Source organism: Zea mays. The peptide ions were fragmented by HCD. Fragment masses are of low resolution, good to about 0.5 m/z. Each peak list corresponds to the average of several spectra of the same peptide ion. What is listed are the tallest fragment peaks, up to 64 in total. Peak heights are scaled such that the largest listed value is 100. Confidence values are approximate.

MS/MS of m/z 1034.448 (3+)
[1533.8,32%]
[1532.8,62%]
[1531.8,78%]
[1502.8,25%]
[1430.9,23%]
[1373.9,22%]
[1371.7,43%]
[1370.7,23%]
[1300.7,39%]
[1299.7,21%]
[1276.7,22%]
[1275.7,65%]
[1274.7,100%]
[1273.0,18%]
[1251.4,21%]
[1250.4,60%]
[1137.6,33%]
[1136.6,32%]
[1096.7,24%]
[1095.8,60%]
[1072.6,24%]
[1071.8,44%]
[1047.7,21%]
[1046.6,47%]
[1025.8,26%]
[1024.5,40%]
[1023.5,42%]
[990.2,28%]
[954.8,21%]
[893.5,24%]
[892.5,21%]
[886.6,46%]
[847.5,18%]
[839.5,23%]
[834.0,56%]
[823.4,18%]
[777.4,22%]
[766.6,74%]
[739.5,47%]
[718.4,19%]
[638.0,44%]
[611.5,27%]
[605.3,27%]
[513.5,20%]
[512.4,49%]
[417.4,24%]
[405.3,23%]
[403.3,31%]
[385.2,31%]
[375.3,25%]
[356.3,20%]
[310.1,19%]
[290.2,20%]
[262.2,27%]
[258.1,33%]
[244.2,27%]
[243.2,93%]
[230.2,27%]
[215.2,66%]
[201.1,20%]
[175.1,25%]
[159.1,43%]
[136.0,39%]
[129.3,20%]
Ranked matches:
1. IELSDC(+57.02)EIYASC(+57.02)EPC(+57.02)PMC(+57.02)FGAVHLSR [99%]
Calculated mass: 3100.3221 Da; Share of listed intensity explained: 51%; Residues whose order the peaks leave open: I1-E2, S4-D5, S11-E13, P14-C15, P16-M17, G20-A21
Explained peaks: 136.0 Imm-Y; 175.1 y1+; 215.2 a2+; 243.2 b2+; 262.2 y2+; 356.3 b3+; 375.3 y3+; 512.4 y4+; 513.5 y4+ isotope; 611.5 y5+; 638.0 y11++; 718.4 b6+; 739.5 y7+; 766.6 y13++; 847.5 b7+; 886.6 y8+; 954.8 y16++; 990.2 y17++; 1046.6 y9+; 1047.7 y9+ isotope; 1071.8 y18++; 1273.0 y21++; 1274.7 y11+; 1275.7 y11+ isotope; 1373.9 y23++; 1531.8 y13+; 1532.8 y13+ isotope